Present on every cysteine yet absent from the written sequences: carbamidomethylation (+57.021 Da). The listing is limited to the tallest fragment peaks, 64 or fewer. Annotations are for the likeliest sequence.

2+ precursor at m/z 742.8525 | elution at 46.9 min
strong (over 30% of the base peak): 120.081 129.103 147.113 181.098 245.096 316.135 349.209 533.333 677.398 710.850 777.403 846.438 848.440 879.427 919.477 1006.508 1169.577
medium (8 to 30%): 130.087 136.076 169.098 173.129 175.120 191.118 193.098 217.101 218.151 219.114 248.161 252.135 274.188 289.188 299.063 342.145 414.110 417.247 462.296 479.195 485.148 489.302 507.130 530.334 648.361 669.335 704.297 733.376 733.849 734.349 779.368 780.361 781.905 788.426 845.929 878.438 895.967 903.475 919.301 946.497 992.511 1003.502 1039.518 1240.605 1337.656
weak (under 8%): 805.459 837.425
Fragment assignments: 147.113 (y_1), 248.161 (y_2), 349.209 (y_3), 462.296 (y_4), 533.333 (y_5), 648.361 (y_6), 777.403 (y_7), 848.440 (y_8), 919.477 (y_9), 1006.508 (y_10), 1169.577 (y_11), 1240.605 (y_12), 1337.656 (y_13), 669.335 (y_13++), 245.096 (b_2), 316.135 (b_3), 479.195 (b_4), 129.103 (y_1-H2O), 130.087 (y_1-NH3), 181.098 (b_2-CH4SO), 252.135 (b_3-CH4SO), 217.101 (a_2), 710.850 (precursor-CH4SO++), 733.849 (precursor-H2O++), 734.349 (precursor-NH3++), 169.098 (internal PA), 136.076 (immonium Y)
Candidate sequences:
* M(ox)PAYSAAEDALTTK [very high]
Chemical formula: C63H101N15O24S | Monoisotopic mass: 1483.6865 Da | Mass error: +2.7 ppm | Species: Homo sapiens | Precursor neutral mass: 1483.690 Da

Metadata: Material from Homo sapiens was analysed. These are HCD spectra.